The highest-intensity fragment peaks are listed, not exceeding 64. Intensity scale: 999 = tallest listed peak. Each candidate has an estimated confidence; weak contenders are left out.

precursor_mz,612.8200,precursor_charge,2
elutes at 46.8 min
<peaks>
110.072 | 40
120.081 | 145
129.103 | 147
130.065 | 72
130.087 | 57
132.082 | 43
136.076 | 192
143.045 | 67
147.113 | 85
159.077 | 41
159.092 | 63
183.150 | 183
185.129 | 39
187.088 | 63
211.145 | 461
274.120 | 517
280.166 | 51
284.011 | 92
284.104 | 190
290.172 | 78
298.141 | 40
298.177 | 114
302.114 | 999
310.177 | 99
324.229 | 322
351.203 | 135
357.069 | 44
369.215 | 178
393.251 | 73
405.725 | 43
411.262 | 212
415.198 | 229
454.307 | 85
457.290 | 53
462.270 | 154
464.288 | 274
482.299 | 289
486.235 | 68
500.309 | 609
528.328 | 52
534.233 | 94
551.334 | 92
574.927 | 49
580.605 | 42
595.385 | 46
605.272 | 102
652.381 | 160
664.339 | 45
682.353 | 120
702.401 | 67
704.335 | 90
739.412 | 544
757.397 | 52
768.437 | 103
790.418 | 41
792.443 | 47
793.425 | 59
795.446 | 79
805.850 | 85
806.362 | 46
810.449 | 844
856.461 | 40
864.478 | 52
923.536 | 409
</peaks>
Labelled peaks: 147.113 [y1 +K], 551.334 [y4 +FTR], 652.381 [y5 +T], 739.412 [y6 +S], 810.449 [y7 +A], 405.725 [y7++], 923.536 [y8 +L], 462.270 [y8++], 302.114 [b2 +DW], 415.198 [b3 +L], 486.235 [b4 +A], 129.103 [y1-H2O], 130.087 [y1-NH3], 792.443 [y7-H2O], 793.425 [y7-NH3], 284.104 [b2-H2O], 274.120 [a2], 159.077 [internal AS], 185.129 [internal LA], 120.081 [F immonium], 159.092 [W immonium]
Sequences that fit: {"DWLASTFTRK": 0.90}
Formula: C56H85N15O16; Precursor error: -3.6 ppm; Matched intensity: 49%; Bonds covered: 6 of 9; Protein match: Dual specificity calcium/calmodulin-dependent 3',5'-cyclic nucleotide phosphodiesterase 1A (PDE1A, P54750); Protein positions: 95-104; Stretches of unproven order: D1-W2, F7-R9

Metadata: This one is from Homo sapiens. Cleavage enzyme: trypsin. Fragmentation | HCD.